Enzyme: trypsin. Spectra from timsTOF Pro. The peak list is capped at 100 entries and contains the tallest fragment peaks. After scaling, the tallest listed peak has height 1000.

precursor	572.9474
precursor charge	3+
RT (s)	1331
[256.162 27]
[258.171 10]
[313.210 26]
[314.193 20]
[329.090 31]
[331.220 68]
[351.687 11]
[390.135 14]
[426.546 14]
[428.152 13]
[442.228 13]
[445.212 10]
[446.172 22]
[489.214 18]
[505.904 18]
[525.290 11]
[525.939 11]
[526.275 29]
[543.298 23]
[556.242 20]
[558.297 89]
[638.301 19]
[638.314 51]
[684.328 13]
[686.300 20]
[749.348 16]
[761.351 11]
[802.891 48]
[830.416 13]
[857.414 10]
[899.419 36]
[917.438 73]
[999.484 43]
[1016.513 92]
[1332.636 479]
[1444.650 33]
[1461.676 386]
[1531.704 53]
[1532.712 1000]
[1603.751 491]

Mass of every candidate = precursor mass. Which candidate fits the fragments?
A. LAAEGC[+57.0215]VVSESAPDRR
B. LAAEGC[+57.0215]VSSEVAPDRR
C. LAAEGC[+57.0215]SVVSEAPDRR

Option A.

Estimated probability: 0.99
Annotated peaks: y2 = 331.220; y4 = 543.298; y7 = 830.416; y8 = 917.438; y9 = 1016.513; y10++ = 558.297; y11++ = 638.314; y12 = 1332.636; y13 = 1461.676; y14 = 1532.712; y15 = 1603.751; b3 = 256.162; b5 = 442.228; y2-H2O = 313.210; y2-NH3 = 314.193; y4-H2O = 525.290; y4-NH3 = 526.275; y8-H2O = 899.419; y9-NH3 = 999.484; y13-NH3 = 1444.650; internal EGC[+57.0215]V = 446.172